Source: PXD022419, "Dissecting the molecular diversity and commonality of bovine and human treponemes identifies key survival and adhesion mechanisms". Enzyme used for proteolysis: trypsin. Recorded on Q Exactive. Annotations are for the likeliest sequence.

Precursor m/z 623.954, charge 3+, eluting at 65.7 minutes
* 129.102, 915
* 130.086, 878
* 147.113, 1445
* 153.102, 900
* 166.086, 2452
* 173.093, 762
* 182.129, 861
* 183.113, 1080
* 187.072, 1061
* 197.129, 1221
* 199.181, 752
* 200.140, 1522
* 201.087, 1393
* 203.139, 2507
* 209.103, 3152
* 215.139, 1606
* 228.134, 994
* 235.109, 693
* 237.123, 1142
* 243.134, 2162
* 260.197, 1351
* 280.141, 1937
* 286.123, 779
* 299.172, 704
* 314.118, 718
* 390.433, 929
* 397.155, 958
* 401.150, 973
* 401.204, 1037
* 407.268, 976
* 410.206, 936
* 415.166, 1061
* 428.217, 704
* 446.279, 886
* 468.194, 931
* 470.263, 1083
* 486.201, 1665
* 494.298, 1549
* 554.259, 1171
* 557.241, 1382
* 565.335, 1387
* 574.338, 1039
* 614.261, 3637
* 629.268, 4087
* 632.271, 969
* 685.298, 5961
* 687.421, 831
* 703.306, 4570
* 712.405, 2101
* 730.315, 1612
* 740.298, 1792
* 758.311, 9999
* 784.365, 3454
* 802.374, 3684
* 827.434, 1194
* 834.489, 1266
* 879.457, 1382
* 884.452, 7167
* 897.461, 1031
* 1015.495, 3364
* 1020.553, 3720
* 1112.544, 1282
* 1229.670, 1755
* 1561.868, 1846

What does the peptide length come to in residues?
Number of residues: 17.

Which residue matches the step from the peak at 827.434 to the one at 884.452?
The gap comes to 57.018. The residue that fits is glycine (G), residue mass 57.021.

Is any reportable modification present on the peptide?
No, none.

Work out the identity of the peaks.
147.113 y1 +K
260.197 y2 +L
407.268 y3 +F
494.298 y4 +S
565.335 y5 +A
712.405 y6 +F
827.434 y7 +D
884.452 y8 +G
1015.495 y9 +M
1112.544 y10 +P
209.103 b2 +AH
280.141 b3 +A
629.268 b6 +SFD
758.311 b7 +E
129.102 y1-H2O
130.086 y1-NH3
740.298 b7-H2O
730.315 a7
286.123 internal-PMG
401.150 internal-PMGD
415.166 internal-EPMG

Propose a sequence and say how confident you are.
AHASFDEPMGDFASFLK - 99%
Further peaks fit a co-eluting peptide: QVGEFIQWLK, charge 2, m/z 624.34; its peaks: b2 228.134, y3 446.279, y4 574.338, y5 687.421, y6 834.489, y8 1020.553